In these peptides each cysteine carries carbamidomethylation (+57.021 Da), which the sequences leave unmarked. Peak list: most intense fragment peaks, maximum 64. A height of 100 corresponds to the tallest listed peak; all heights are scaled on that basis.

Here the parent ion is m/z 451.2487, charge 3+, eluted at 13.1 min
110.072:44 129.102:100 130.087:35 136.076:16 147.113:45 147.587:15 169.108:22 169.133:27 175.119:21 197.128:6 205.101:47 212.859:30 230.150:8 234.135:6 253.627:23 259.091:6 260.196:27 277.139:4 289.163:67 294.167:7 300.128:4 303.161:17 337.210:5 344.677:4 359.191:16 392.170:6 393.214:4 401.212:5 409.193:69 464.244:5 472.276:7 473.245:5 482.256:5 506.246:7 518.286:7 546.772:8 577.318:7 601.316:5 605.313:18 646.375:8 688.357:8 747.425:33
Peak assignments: imm(H) at 110.07 | y1-H2O+ at 129.10 | y1-NH3+ at 130.09 | y1+ at 147.11 | b2++ at 147.59 | int(PV-CO) at 169.13 | int(PV) at 197.13 | b3++ at 205.10 | int(TK) at 230.15 | b4++ at 253.63 | int(EE) at 259.09 | y2+ at 260.20 | b2-NH3+ at 277.14 | b2+ at 294.17 | b5++ at 303.16 | b6-H2O++ at 344.68 | int(TKE) at 359.19 | b3-NH3+ at 392.17 | b3+ at 409.19 | y8++ at 472.28 | b8-H2O++ at 473.25 | b8++ at 482.26 | b4+ at 506.25 | y4+ at 518.29 | b9++ at 546.77 | a5+ at 577.32 | b5+ at 605.31 | y5+ at 646.38 | b6-H2O+ at 688.36 | y6+ at 747.43
Likeliest peptide: HRDPVTKEELK, probability 99%
Elemental formula: C58H98N18O19; Precursor mass error: -1.0 ppm; Explained intensity: 77%; Bond coverage: 9 of 10; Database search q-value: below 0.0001; Protein: PDZ domain-containing protein (DPMN_000732, A0A9D4MK47); Residues: 34-44; Observed mass: 1350.724 Da; Order taken from the database: H1-R2

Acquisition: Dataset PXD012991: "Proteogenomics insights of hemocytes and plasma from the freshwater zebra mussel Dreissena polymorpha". The sample was sourced from Dreissena polymorpha. Cleaved with trypsin. Tandem mass spectra were obtained on Q Exactive.